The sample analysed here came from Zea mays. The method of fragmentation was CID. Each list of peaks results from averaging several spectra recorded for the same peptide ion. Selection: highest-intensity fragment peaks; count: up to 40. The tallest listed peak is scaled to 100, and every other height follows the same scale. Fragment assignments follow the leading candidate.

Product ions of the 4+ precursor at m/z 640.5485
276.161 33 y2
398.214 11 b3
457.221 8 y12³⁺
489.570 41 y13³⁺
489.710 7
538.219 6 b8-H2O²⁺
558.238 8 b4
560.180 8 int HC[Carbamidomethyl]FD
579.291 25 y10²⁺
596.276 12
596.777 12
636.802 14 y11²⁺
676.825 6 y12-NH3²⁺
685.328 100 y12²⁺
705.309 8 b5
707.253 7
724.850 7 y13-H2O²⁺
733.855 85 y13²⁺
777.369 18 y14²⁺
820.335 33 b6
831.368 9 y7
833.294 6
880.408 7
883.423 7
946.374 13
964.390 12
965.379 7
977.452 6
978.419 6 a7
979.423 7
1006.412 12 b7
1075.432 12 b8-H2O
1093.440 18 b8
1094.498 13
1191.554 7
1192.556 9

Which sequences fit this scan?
{"LFHC[Carbamidomethyl]FDWSPPDGLRPEDVDTR": 0.99}

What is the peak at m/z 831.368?
The identity of the m/z 831.368 peak is y7: the last 7 residues (PEDVDTR), charge 1+.

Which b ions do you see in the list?
b3, b4, b5, b6, b7 and b8.

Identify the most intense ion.
That's y12²⁺ at m/z 685.328, in other words the last 12 residues (PDGLRPEDVDTR), charge 2+.

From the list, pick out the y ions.
y2, y7, y10, y11, y12, y13 and y14.